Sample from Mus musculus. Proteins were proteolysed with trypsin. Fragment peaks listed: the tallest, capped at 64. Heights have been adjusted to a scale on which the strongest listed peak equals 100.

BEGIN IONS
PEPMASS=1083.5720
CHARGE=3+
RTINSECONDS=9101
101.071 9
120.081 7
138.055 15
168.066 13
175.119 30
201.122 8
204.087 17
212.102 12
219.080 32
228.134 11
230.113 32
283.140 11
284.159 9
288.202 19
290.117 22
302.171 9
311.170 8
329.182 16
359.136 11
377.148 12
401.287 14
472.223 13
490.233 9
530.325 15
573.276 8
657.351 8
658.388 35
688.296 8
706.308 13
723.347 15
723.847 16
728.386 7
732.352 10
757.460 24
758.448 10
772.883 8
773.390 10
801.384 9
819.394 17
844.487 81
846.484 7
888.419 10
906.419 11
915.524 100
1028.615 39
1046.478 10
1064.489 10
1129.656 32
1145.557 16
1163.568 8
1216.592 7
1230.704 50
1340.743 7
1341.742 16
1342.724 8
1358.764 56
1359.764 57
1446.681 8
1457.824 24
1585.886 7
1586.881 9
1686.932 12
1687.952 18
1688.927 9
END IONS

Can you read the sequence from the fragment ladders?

The precursor is at m/z 1083.5720, its charge is 3+, and its neutral mass is 3247.694 Da.

y series, C-terminal residue first, counted from water plus a proton (19.018):
y1 175.119: +156.101 = R
y2 288.202: +113.083 = L/I
y3 401.287: +113.085 = L/I
y4 530.325: +129.038 = E
y5 658.388: +128.063 = Q
y6 757.460: +99.072 = V
y7 844.487: +87.027 = S
y8 915.524: +71.037 = A
y9 1028.615: +113.091 = L/I
y10 1129.656: +101.041 = T
y11 1230.704: +101.048 = T
y12 1358.764: +128.060 = Q
y13 1457.824: +99.060 = V
y14 1585.886: +128.062 = Q
y15 1686.932: +101.046 = T
Intact peptide (MH+) less the final y ion: 1561.77 = residues left unassigned

b ions, from the N-terminus, starting at a proton (1.007):
b2 219.080: +218.073 = a mass that would fit A + M(+15.99), or M + S
b3 290.117: +71.037 = A
b4 377.148: +87.031 = S
b5 490.233: +113.085 = L/I
b7 706.308: +216.075 = a mass that would fit D + T, or E + S
b8 819.394: +113.086 = L/I
b9 906.419: +87.025 = S
b11 1064.489: +158.070 = a mass that would fit A + S, or G + T
b12 1163.568: +99.079 = V

Given the precursor mass, the b ion at 1163.568 and the y ion at 1686.932 break bonds that are 399.21 apart: residues left unassigned

What the steps support is {218.073}ASL{216.075}LS{158.070}V{399.21}TQVQTTLASVQELLR; they leave the rest open. Each L may be isoleucine.

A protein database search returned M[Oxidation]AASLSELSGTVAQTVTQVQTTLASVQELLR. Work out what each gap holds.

Gap 218.073 -> M[Oxidation]A (218.073)
Gap 216.075 -> SE (216.075)
Gap 158.070 -> GT (158.069)
Gap 399.21 -> AQTV (399.212)
Whole peptide: calculated 3247.697 Da, measured 3247.694.

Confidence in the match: near certain
Labelled peaks: y1 175.12, y2 288.20, y3 401.29, y4 530.33, y5 658.39, y6 757.46, y7 844.49, y8 915.52, y9 1028.62, y10 1129.66, y11 1230.70, y12 1358.76, y13 1457.82, y14 1585.89, y15 1686.93, b2 219.08, b3 290.12, b4 377.15, b5 490.23, b7 706.31, b8 819.39, b9 906.42, b11 1064.49, b12 1163.57, y12-H2O 1340.74, y12-NH3 1341.74, b4-H2O 359.14, b5-H2O 472.22, b7-H2O 688.30, b8-H2O 801.38, b9-H2O 888.42, b11-H2O 1046.48, b12-H2O 1145.56, b13-H2O 1216.59, b15-NH3 1446.68, int. SL 201.12, int. QT-H2O 212.10, int. QV 228.13, int. QT 230.11, int. TVT-H2O 284.16, int. TVT 302.17, int. QTV-H2O 311.17, int. QTV 329.18, immonium Q 101.07, y12 iso1 1359.76, y14 iso1 1586.88